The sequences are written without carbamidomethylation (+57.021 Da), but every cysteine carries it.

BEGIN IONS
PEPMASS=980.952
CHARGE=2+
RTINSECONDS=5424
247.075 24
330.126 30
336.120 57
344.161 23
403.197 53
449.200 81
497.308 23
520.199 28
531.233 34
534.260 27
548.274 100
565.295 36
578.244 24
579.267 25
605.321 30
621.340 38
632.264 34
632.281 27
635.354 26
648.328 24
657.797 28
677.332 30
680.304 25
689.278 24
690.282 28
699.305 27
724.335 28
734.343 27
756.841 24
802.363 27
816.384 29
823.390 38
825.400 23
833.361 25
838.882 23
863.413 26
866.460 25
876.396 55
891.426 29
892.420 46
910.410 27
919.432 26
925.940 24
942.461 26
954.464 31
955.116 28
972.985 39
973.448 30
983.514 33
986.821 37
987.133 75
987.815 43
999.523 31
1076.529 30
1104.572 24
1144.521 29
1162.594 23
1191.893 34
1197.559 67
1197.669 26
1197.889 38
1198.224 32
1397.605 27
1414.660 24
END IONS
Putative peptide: GDYIVQFMDSAEDELTK
Confidence: 0.90
Next best: -
Mods: none
Monoisotopic mass: 1959.8772 Da
Intensity explained: 19%
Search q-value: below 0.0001
Stretches of unproven order: G1-Y3, Q6-F7, M8-D9, S10-A11, D13-K17
What each peak is:
b3 336.120
b4 449.200
b5 548.274
y5 605.321
y6 734.343
y13++ 756.841
b7 823.390
y8 892.420

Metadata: The sample was sourced from Adineta vaga. Digestion protease: trypsin. Instrument | timsTOF Pro.